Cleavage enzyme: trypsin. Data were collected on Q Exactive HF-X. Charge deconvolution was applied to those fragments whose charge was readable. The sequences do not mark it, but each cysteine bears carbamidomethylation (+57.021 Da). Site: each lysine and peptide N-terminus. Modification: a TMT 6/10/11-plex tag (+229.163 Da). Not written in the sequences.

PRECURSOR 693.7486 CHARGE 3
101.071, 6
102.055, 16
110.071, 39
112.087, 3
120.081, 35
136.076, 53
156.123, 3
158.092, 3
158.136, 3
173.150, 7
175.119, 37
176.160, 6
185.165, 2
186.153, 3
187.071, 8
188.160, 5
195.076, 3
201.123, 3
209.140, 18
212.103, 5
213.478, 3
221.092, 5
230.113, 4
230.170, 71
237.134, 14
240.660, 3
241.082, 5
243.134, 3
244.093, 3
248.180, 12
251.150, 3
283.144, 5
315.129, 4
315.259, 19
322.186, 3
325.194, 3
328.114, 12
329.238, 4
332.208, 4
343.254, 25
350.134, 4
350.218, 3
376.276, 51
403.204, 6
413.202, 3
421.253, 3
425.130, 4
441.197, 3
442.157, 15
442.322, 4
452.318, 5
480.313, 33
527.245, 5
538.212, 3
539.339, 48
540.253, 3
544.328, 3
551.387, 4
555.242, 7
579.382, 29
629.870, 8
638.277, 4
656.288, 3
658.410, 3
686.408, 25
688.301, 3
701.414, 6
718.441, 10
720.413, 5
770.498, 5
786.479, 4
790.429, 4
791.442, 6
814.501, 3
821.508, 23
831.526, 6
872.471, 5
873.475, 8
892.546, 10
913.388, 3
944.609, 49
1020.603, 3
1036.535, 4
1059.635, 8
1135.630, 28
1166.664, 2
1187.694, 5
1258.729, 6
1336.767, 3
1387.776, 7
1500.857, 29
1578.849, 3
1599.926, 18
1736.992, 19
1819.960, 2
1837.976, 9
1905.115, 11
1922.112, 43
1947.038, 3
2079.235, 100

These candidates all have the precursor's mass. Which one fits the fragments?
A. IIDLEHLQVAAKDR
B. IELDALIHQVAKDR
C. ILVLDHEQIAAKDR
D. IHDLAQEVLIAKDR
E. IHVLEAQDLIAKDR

Answer: E
A count of matched b and y ions gives 5 for A, 5 for B, 5 for C, 12 for D and 21 for E.

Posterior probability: 99%
Matched peaks:
mz,ion
2079.235,prec
230.170,cleaved tag
944.609,y6
110.071,imm(H)
175.119,y1
480.313,b2
1500.857,y11
579.382,b3
1135.630,b8
343.254,b1
821.508,b5
1736.992,y13
315.259,a1
1599.926,y12
102.055,imm(E)
1905.115,b13
718.441,y4
892.546,b6
629.870,y9++
1059.635,y7
1387.776,y10
101.071,imm(Q)
1258.729,y9
831.526,y5
701.414,y4-NH3
452.318,a2
1187.694,y8
551.387,a3
315.129,int AQD
1020.603,b7
350.218,int HVL
112.087,imm(R-NH3)
814.501,y5-NH3
240.660,b2++
158.092,y1-NH3
544.328,int AKD